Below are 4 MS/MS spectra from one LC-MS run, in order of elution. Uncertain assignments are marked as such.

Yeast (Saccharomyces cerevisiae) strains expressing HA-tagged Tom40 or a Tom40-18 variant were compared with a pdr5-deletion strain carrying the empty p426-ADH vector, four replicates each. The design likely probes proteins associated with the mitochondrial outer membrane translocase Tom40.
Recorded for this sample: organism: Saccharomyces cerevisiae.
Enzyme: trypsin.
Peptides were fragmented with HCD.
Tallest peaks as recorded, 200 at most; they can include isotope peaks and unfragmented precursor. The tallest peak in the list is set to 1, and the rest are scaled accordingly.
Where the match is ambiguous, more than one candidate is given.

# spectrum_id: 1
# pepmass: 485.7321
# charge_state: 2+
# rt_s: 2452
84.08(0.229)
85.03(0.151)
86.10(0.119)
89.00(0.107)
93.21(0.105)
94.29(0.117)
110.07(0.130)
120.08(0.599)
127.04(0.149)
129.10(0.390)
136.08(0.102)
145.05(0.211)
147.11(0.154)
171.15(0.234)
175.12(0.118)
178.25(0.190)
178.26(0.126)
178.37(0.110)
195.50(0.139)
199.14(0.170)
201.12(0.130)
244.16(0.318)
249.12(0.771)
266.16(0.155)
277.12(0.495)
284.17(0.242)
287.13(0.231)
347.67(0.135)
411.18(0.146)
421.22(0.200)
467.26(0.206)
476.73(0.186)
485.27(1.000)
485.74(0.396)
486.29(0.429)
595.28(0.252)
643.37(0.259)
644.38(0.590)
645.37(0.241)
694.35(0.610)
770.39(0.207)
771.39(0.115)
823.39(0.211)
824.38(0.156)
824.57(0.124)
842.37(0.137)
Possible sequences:
1) FEVC[+71.0371]HHK [probable]
Peak annotations: 147.11 y1 | 284.17 y2 | 421.22 y3 | 595.28 y4 | 694.35 y5 | 347.67 y5++ | 823.39 y6 | 277.12 b2 | 129.10 y1-H2O | 266.16 y2-H2O | 249.12 a2 | 476.73 parent-H2O++ | 411.18 int(VC[+71.0371]H) | 84.08 imm(K-NH3) | 110.07 imm(H) | 120.08 imm(F)

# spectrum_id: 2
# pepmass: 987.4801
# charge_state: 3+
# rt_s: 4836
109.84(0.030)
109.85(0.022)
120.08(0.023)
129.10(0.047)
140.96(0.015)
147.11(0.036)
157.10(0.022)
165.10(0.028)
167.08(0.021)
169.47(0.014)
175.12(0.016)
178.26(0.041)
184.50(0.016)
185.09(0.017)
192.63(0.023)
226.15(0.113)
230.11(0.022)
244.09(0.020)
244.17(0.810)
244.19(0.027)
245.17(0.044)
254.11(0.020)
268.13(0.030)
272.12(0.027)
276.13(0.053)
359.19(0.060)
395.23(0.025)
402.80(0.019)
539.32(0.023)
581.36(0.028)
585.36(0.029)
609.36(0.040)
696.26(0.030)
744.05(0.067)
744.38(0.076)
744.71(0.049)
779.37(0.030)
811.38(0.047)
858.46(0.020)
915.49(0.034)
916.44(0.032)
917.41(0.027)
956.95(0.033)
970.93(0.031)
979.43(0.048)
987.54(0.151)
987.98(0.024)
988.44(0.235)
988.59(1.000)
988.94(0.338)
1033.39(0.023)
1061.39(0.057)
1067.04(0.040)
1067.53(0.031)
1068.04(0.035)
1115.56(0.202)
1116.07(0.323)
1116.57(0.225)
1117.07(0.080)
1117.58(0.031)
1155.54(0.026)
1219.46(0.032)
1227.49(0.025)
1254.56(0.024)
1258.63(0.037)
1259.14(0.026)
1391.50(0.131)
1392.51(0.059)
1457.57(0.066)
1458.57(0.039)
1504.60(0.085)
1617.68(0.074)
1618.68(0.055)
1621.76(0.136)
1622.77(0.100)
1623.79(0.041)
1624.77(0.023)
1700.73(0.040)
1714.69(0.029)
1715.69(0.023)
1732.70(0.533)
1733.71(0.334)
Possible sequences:
1) SSSPSPSTPPVTTLPSLASSYHSNTQSSR [uncertain]
Peak annotations: 175.12 y1 | 779.37 y7 | 1621.76 y15 | 811.38 y15++ | 1067.04 y20++ | 1115.56 y21++ | 244.09 b3-H2O | 1116.07 y21++ isotope | 1116.57 y21++ 2nd isotope | 1117.07 y21++ 3rd isotope | 1622.77 y15 isotope

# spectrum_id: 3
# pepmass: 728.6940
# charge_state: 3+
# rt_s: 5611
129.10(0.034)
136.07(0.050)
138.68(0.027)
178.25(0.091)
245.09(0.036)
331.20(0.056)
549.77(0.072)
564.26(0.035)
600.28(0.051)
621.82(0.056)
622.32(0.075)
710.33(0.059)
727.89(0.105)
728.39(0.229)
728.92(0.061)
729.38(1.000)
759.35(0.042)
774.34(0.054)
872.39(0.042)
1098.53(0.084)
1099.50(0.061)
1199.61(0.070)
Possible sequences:
1) TGNELPM[+15.9949]ILTPNIC[+71.0371]GPDPSK [uncertain]
2) TGNELPM[+15.9949]ILTPNLC[+71.0371]GPDPSK [uncertain]
Peak annotations for the leading candidate: 331.20 y3 | 774.34 y7 | 1098.53 y10 | 549.77 y10++ | 600.28 y11++ | 759.35 b7 | 129.10 y1-H2O

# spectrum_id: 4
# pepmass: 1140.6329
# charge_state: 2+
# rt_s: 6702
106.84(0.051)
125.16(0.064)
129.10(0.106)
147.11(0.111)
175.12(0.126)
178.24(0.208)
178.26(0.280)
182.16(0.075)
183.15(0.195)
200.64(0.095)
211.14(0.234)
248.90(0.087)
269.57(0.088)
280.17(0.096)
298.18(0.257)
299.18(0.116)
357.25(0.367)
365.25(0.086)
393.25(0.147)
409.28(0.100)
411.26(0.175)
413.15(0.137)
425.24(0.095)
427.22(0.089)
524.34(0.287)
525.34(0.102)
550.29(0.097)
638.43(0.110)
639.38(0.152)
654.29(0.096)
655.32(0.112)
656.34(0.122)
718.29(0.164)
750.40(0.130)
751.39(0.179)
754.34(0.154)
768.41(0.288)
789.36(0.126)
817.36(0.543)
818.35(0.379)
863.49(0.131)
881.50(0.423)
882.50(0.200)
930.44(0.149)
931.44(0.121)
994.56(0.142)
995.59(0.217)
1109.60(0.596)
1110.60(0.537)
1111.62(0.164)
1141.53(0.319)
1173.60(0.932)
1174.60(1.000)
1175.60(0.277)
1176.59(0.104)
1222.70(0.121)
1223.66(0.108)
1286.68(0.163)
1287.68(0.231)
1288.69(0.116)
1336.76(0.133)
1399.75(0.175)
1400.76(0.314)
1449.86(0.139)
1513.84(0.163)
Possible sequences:
1) ELDPISLILIPGETM[+15.9949]WVPIK [probable]
Monoisotopic mass: 2279.2487 Da | Mass error: +1.1 ppm
Peak annotations: 147.11 y1 | 357.25 y3 | 1173.60 y10 | 1286.68 y11 | 1399.75 y12 | 768.41 b7 | 881.50 b8 | 129.10 y1-H2O | 1109.60 y10-CH4SO | 550.29 b5-H2O | 750.40 b7-H2O | 863.49 b8-H2O | 280.17 int(PIS-H2O) | 298.18 int(PIS) | 524.34 int(PISLI) | 299.18 int(PIS) isotope | 525.34 int(PISLI) isotope | 882.50 b8 isotope | 1110.60 y10-CH4SO isotope | 1174.60 y10 isotope | 1175.60 y10 2nd isotope | 1176.59 y10 3rd isotope | 1287.68 y11 isotope | 1288.69 y11 2nd isotope